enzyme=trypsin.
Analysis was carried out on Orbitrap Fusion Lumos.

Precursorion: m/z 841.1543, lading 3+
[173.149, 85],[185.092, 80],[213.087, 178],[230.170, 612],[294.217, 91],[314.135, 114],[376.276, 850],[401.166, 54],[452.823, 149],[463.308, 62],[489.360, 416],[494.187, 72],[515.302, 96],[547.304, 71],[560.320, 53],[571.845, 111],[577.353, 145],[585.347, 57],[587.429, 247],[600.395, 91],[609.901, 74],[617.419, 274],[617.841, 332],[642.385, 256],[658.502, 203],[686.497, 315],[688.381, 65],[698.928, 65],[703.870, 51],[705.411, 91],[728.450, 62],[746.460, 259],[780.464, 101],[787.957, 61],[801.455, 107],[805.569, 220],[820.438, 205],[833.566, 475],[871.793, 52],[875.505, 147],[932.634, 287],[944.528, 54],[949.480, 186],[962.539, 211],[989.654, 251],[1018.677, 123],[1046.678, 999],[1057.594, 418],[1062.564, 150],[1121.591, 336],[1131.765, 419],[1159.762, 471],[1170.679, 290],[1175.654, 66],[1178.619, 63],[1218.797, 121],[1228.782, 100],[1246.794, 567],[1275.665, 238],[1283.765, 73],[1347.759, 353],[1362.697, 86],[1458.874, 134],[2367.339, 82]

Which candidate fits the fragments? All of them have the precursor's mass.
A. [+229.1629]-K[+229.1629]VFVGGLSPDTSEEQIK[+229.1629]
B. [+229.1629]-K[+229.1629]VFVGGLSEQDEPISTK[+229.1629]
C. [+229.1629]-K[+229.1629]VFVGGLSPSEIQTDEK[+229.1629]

Answer: A ([+229.1629]-K[+229.1629]VFVGGLSPDTSEEQIK[+229.1629]). In terms of matched b and y ions, the counts are 20 for A, 12 for B and 15 for C.

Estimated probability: 99%
Peak assignments: 185.092 int. SP; 213.087 int. PD; 230.170 cleaved tag; 294.217 b1²⁺; 314.135 int. PDT; 376.276 y1; 401.166 int. SPDT; 489.360 y2; 587.429 b1; 600.395 y3-NH3; 617.419 y3; 658.502 a2; 686.497 b2; 728.450 y4-H2O; 746.460 y4; 780.464 b11²⁺; 805.569 a3; 833.566 b3; 875.505 y5; 932.634 b4; 944.528 y6-H2O; 962.539 y6; 989.654 b5; 1018.677 a6; 1046.678 b6; 1131.765 a7; 1159.762 b7; 1178.619 y8; 1218.797 a8; 1228.782 b8-H2O; 1246.794 b8; 1275.665 y9; 1362.697 y10; 1458.874 b10